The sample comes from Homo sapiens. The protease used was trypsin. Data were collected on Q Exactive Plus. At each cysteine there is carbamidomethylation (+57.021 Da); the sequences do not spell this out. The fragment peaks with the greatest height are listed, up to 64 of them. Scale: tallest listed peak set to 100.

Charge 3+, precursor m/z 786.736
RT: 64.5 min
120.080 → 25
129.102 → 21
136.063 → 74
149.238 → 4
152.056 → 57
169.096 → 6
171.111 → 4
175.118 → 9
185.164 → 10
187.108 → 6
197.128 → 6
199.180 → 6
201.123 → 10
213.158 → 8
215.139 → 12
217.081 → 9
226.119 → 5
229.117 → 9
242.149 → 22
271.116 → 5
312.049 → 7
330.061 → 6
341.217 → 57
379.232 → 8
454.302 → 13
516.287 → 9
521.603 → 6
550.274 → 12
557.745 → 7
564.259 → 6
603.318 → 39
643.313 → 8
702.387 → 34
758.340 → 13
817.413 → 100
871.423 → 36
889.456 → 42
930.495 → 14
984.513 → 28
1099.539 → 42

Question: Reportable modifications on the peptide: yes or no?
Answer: No reportable modification.

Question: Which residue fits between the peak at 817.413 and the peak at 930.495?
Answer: Measured gap 113.082 versus residue mass 113.084: a match to leucine or isoleucine (L/I).

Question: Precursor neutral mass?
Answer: Using (m/z − 1.00728) × 3, the mass is 2357.186 Da.

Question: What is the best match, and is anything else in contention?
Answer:
#1 TGFSHIDLIDLDTIDVSNLNR: very high

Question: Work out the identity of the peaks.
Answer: 817.413 [y7]; 1099.539 [b10]; 603.318 [y5]; 871.423 [b8]; 702.387 [y6]; 984.513 [b9]; 120.080 [immonium F]; 930.495 [y8]; 758.340 [b7]; 215.139 [internal TI]; 550.274 [b10^2+]; 201.123 [internal ID-CO]; 175.118 [y1]; 516.287 [y4]; 229.117 [internal ID]; 217.081 [internal DT]; 643.313 [b6]; 197.128 [internal TI-H2O]; 169.096 [internal VS-H2O]; 187.108 [internal VS]

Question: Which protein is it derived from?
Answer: SUMO-activating enzyme subunit 2 (UBA2, Q9UBT2), residues 39 to 59.

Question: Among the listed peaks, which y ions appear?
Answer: y1, y4, y5, y6, y7 and y8.

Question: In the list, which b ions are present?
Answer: b6, b7, b8, b9 and b10.